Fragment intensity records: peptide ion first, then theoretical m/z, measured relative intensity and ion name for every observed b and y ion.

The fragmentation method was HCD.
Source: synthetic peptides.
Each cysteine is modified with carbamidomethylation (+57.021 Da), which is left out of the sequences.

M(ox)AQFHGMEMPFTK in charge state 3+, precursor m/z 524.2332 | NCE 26
147.11 | 35 <y1>
219.08 | 12 <b2>
246.64 | 24 <y4^2>
248.16 | 28 <y2>
316.14 | 5 <b5^2>
344.65 | 11 <b6^2>
347.14 | 9 <b3>
395.23 | 9 <y3>
474.69 | 11 <b8^2>
492.28 | 100 <y4>
494.21 | 4 <b4>
539.25 | 24 <y9^2>
612.78 | 40 <y10^2>
623.32 | 32 <y5>
676.81 | 39 <y11^2>
712.33 | 75 <y12^2>
752.36 | 37 <y6>
883.41 | 11 <y7>
940.43 | 40 <y8>
1079.41 | 10 <b9>

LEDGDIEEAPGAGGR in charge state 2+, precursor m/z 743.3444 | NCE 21
232.14 | 2 <y2>
243.13 | 19 <b2>
289.16 | 12 <y3>
358.16 | 8 <b3>
360.20 | 2 <y4>
415.18 | 3 <b4>
417.22 | 3 <y5>
514.27 | 100 <y6>
530.21 | 25 <b5>
585.31 | 36 <y7>
622.28 | 15 <y13^2>
643.29 | 28 <b6>
686.80 | 6 <y14^2>
714.35 | 34 <y8>
772.34 | 16 <b7>
843.40 | 63 <y9>
901.38 | 17 <b8>
956.48 | 18 <y10>
972.42 | 38 <b9>
1071.51 | 4 <y11>
1128.53 | 7 <y12>
1197.53 | 5 <b12>
1243.55 | 17 <y13>
1254.55 | 1 <b13>

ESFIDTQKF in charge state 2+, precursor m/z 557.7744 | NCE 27
166.09 | 100 <y1>
217.08 | 5 <b2>
294.18 | 8 <y2>
364.15 | 3 <b3>
422.24 | 4 <y3>
523.29 | 8 <y4>
638.31 | 32 <y5>
751.40 | 14 <y6>
821.37 | 4 <b7>
898.47 | 10 <y7>
949.46 | 58 <b8>
985.50 | 4 <y8>

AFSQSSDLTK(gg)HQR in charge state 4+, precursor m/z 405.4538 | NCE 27
175.12 | 10 <y1>
219.11 | 24 <b2>
220.62 | 3 <y3^2>
299.51 | 2 <y6^3>
303.18 | 19 <y2>
306.14 | 5 <b3>
341.69 | 8 <y4^2>
366.86 | 2 <y8^3>
392.21 | 30 <y5^2>
395.87 | 1 <y9^3>
434.20 | 4 <b4>
438.56 | 1 <y10^3>
440.24 | 36 <y3>
448.76 | 42 <y6^2>
467.57 | 2 <y11^3>
506.27 | 55 <y7^2>
549.79 | 53 <y8^2>
593.30 | 100 <y9^2>
657.33 | 7 <y10^2>
682.37 | 17 <y4>
700.85 | 14 <y11^2>
783.42 | 20 <y5>
896.51 | 4 <y6>
1011.53 | 3 <y7>
1098.57 | 1 <y8>
1185.60 | 1 <y9>

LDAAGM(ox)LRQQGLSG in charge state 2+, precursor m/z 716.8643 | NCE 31
163.07 | 59 <y2>
229.12 | 97 <b2>
276.16 | 8 <y3>
300.16 | 100 <b3>
333.18 | 6 <y4>
371.19 | 14 <b4>
428.21 | 9 <b5>
461.24 | 5 <y5>
486.75 | 5 <b9^2>
550.78 | 12 <b10^2>
575.25 | 11 <b6>
579.29 | 63 <b11^2>
635.83 | 10 <b12^2>
679.35 | 7 <b13^2>
688.33 | 4 <b7>
745.40 | 42 <y7>
844.43 | 21 <b8>
858.48 | 34 <y8>
972.49 | 25 <b9>
1005.51 | 18 <y9>
1062.54 | 74 <y10>
1100.55 | 25 <b10>
1133.57 | 29 <y11>
1157.57 | 37 <b11>
1204.61 | 21 <y12>
1270.66 | 12 <b12>
1319.64 | 7 <y13>

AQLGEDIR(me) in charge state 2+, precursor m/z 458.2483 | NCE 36
189.13 | 38 <y1>
200.10 | 79 <b2>
302.22 | 72 <y2>
313.19 | 3 <b3>
417.25 | 19 <y3>
546.29 | 9 <y4>
603.31 | 88 <y5>
716.39 | 100 <y6>

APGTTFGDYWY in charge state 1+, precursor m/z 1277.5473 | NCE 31
169.10 | 18 <b2>
226.12 | 10 <b3>
327.17 | 26 <b4>
368.16 | 22 <y2>
428.21 | 20 <b5>
575.28 | 19 <b6>
632.30 | 9 <b7>
747.33 | 100 <b8>
850.34 | 10 <y6>
910.39 | 45 <b9>
1096.47 | 31 <b10>
1206.51 | 22 <y10>

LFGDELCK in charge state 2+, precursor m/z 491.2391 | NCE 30
147.11 | 8 <y1>
261.16 | 13 <b2>
307.14 | 21 <y2>
318.18 | 1 <b3>
420.23 | 7 <y3>
434.70 | 6 <y7^2>
549.27 | 12 <y4>
562.25 | 2 <b5>
664.30 | 6 <y5>
721.32 | 100 <y6>
868.39 | 46 <y7>